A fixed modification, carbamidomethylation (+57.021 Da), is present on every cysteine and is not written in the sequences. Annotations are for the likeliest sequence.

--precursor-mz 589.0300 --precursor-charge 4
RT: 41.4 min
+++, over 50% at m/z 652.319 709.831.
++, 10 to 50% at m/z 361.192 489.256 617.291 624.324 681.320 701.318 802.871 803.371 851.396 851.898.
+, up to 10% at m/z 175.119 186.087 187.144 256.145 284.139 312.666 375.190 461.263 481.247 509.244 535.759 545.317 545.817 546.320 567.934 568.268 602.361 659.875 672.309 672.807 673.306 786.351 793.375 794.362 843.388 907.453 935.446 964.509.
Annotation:
  175.119 y1 +R
  509.244 y4 +GNY
  672.309 y5 +Y
  786.351 y7 +GG
  535.759 y9²⁺ +NR[Methyl]
  617.291 y10²⁺ +Y
  681.320 y11²⁺ +Q
  709.831 y12²⁺ +G
  802.871 y13²⁺ +W
  851.396 y14²⁺ +P
  567.934 y14³⁺
  489.256 b4
  652.319 b5 +Y
  375.190 b6²⁺ +P
  935.446 b7 +W
  672.807 y11-NH3²⁺
  701.318 y12-NH3²⁺
  794.362 y13-NH3²⁺
  461.263 a4
  624.324 a5
  907.453 a7
  186.087 internal GQ
  256.145 internal PW-CO
  284.139 internal PW
  568.268 y14³⁺ M+1
  673.306 y11-NH3²⁺ M+1
  803.371 y13²⁺ M+1
  851.898 y14²⁺ M+1
Suggested sequence: NR[Methyl]GFYPWGQYNR[Methyl]GGYGNYR
Confidence in the match: strong, 85%
Alternatives: another sequence or form [very weak, 15%]
Modifications: methylation on R2 and methylation on R12
Calculated monoisotopic mass: 2352.0937 Da
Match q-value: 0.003
Observed mass: 2352.091 Da
Order not shown by the fragments: N1-F4, N11-R12, G16-Y18

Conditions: Sample origin: Homo sapiens. Digestion was done with trypsin. Fragmentation = HCD.